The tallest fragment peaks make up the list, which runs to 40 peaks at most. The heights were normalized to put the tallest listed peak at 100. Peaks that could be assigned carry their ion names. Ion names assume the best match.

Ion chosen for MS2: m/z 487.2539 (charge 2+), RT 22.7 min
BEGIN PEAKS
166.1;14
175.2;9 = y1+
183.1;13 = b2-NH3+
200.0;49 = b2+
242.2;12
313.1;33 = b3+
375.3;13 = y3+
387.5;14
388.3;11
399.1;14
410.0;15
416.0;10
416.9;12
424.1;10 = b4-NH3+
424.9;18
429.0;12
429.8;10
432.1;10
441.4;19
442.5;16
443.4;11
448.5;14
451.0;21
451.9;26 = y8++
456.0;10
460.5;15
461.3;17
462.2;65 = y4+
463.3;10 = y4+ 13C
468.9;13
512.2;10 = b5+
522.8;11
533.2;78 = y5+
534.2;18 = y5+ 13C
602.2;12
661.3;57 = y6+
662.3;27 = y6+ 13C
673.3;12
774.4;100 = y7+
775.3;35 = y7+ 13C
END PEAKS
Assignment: AQLQASAER
Assignment confidence: 99%
Runners-up: nothing close
Chemical formula: C39H68N14O15; Calculated monoisotopic mass: 972.4989 Da; Intensity explained: 63%; Source protein: Methyl-accepting chemotaxis transducer (PP_1819, Q88LV8); Location: 262-270; Organism: Pseudomonas putida; Measured neutral mass: 972.493 Da

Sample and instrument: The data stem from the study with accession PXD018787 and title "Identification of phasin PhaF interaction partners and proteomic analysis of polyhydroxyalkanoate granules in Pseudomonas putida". Sample: Pseudomonas putida KT2440. Recorded for this sample: strain: KT2440; material: PHA granules; medium: M63 nitrogen-limited minimal medium with 15 mM sodium octanoate; time: 24 hours; extract: glycerol gradient granule isolation. The sample was digested using trypsin. The mass spectrometer used was LTQ Orbitrap Velos, with CID as the fragmentation method. The fragment scans are low resolution (about ±0.5 m/z).